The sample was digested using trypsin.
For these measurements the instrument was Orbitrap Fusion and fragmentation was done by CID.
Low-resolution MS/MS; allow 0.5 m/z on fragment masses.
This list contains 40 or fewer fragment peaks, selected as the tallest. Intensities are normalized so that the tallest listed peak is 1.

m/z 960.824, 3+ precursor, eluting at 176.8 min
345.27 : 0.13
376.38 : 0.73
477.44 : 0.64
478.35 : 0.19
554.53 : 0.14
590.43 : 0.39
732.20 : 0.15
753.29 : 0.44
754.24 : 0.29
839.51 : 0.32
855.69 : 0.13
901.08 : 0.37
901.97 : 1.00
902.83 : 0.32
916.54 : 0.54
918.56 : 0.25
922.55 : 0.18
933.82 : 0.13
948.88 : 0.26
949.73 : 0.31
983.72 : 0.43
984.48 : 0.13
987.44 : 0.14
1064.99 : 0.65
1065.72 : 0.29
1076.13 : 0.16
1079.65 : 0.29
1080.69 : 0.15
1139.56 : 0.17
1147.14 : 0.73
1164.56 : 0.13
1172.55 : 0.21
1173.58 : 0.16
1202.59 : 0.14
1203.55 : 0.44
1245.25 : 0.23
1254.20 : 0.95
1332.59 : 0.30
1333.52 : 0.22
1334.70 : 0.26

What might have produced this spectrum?
#1 [TMT6plex]-DPIGNIM[Oxidation]WC[Carbamidomethyl]PMQLYYYITK[TMT6plex] - 0.95

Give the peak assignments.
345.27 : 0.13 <b1>
376.38 : 0.73 <y1>
477.44 : 0.64 <y2>
478.35 : 0.19 <y2 13C>
554.53 : 0.14 <?>
590.43 : 0.39 <y3>
732.20 : 0.15 <?>
753.29 : 0.44 <y4>
754.24 : 0.29 <?>
839.51 : 0.32 <b6>
855.69 : 0.13 <?>
901.08 : 0.37 <?>
901.97 : 1.00 <?>
902.83 : 0.32 <?>
916.54 : 0.54 <y5>
918.56 : 0.25 <?>
922.55 : 0.18 <?>
933.82 : 0.13 <?>
948.88 : 0.26 <?>
949.73 : 0.31 <?>
983.72 : 0.43 <?>
984.48 : 0.13 <?>
987.44 : 0.14 <?>
1064.99 : 0.65 <b15²⁺>
1065.72 : 0.29 <?>
1076.13 : 0.16 <?>
1079.65 : 0.29 <y6>
1080.69 : 0.15 <y6 13C>
1139.56 : 0.17 <?>
1147.14 : 0.73 <?>
1164.56 : 0.13 <?>
1172.55 : 0.21 <b8>
1173.58 : 0.16 <b8 13C>
1202.59 : 0.14 <b17²⁺>
1203.55 : 0.44 <?>
1245.25 : 0.23 <?>
1254.20 : 0.95 <?>
1332.59 : 0.30 <b9>
1333.52 : 0.22 <b9 13C>
1334.70 : 0.26 <?>

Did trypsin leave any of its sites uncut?
The peptide contains none.

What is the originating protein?
Class I SAM-dependent methyltransferase (PAPYR_8574, A0ABQ8UD19), residues 119 to 137.